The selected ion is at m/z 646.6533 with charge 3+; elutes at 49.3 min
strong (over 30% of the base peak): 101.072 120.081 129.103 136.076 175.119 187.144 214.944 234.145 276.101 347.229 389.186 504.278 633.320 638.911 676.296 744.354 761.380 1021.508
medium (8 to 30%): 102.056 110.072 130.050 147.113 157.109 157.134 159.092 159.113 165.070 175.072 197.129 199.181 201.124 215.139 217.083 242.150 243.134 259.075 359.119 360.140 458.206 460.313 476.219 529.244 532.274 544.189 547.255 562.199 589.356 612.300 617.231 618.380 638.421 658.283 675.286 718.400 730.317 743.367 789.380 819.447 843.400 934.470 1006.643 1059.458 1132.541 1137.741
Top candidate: M[Oxidation]QLSAELQSDTEEILSK
Estimated probability: 0.99
Molecular formula: C80H136N20O33S | Theoretical neutral mass: 1936.9299 Da | Precursor error: +4.2 ppm | Share of listed intensity explained: 41% | Bonds covered: 15 of 16 | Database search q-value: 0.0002 | Measured neutral mass: 1936.938 Da | Order not shown by the fragments: M1-Q2
Peak assignments: 101.07: immonium Q, 102.06: immonium E, 129.10: y1-18, 147.11: y1, 234.15: y2, 259.08: b2-17, 276.10: b2, 347.23: y3, 360.14: int. TEE, 389.19: b3, 458.21: b4-18, 460.31: y4, 476.22: b4, 529.24: b5-18, 547.26: b5, 589.36: y5, 612.30: b6-64, 658.28: b6-18, 676.30: b6, 718.40: y6, 789.38: b7, 819.45: y7, 934.47: y8, 1021.51: y9, 1132.54: y10-17

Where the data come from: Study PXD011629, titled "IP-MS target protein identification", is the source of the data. Protein cleavage by trypsin. For these spectra the fragmentation method was HCD.